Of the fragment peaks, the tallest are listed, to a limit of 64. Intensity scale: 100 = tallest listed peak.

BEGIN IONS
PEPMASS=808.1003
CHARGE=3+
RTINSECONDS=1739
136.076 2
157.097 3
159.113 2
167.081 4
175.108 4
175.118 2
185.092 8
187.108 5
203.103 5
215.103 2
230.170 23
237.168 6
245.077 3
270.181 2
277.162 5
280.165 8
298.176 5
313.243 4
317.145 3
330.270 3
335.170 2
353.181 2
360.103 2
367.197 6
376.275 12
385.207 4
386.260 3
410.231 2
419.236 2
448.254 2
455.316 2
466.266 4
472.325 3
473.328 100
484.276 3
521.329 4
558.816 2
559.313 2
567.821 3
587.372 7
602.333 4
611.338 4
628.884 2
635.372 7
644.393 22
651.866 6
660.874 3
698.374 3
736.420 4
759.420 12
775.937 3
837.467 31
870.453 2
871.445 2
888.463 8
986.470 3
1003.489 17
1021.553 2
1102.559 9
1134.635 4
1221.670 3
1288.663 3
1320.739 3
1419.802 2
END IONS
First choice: TTNYK(tmt)PSISVVDEDGNPK(tmt)
Confidence: firm
Modifications: a TMT 6/10/11-plex tag on K5 and a TMT 6/10/11-plex tag on K18
Matched intensity: 87%
Taxon: Oceanidesulfovibrio marinus
Residues the ladder does not order: Y4-K5, P6-S7
Peak identities: immonium Y (136.076); internal-SV-CO (159.113); a_2 (175.108); b_2-H2O (185.092); internal-SV (187.108); b_2 (203.103); internal-VD (215.103); whole tag (230.170); y_2^2 (237.168); internal-DE (245.077); internal-PSI-H2O (280.165); internal-PSI (298.176); b_3 (317.145); internal-DED (360.103); y_1 (376.275); internal-PSIS (385.207); b_5-H2O^2 (410.231); b_5^2 (419.236); y_2-H2O (455.316); y_2 (473.328); internal-PSISV (484.276); internal-YK(tmt) (521.329); b_8-H2O^2 (558.816); b_8-NH3^2 (559.313); b_8^2 (567.821); y_3 (587.372); b_9-H2O^2 (602.333); b_9^2 (611.338); internal-NYK(tmt) (635.372); y_4 (644.393); b_10-H2O^2 (651.866); b_10^2 (660.874); internal-TNYK(tmt) (736.420); y_5 (759.420); b_5 (837.467); y_6-H2O (870.453); y_6 (888.463); y_7-NH3 (986.470); y_7 (1003.489); b_7 (1021.553); y_8 (1102.559); b_8 (1134.635); b_9 (1221.670); y_10 (1288.663); b_10 (1320.739); b_11 (1419.802)

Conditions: Sample origin: Oceanidesulfovibrio marinus. Sample details: run type: fraction series; strain: CS1; material: cells. The protein sample was treated with trypsin for digestion. For these measurements the instrument was Q Exactive Plus and fragmentation was done by HCD.